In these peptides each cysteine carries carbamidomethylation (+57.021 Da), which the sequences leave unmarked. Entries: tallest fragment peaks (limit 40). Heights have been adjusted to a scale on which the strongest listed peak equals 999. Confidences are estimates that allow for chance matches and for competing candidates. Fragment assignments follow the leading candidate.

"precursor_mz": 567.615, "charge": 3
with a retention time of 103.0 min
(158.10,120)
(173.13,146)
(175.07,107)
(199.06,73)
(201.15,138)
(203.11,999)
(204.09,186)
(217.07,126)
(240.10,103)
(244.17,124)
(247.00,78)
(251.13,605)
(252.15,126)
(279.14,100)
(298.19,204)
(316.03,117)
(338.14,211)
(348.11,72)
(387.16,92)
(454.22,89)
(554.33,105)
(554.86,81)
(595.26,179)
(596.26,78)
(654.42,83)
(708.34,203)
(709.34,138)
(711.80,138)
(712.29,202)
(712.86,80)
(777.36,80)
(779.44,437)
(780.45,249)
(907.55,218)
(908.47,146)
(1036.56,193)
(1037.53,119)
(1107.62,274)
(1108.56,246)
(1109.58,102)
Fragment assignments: 158.10 y1-NH3 | 175.07 y1 | 251.13 a2 | 279.14 b2 | 338.14 y2 | 454.22 y7²⁺ | 595.26 y4 | 596.26 y4 iso1 | 654.42 y11²⁺ | 708.34 y5 | 712.29 y12²⁺ | 777.36 y13²⁺ | 779.44 y6 | 780.45 y6 iso1 | 907.55 y7 | 908.47 y7 iso1 | 1036.56 y8 | 1037.53 y8 iso1 | 1107.62 y9
Candidate: FMDTVAEKALQEYR [99%]
PTMs: none
Chemical formula: C75H117N19O24S
Explained intensity: 52%
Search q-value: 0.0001
Organism: Mus musculus
Residues the ladder does not order: T4-V5, Q11-E12

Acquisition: The sample originates from Mus musculus. The protein sample was treated with trypsin for digestion. Low-resolution MS/MS; allow 0.5 m/z on fragment masses.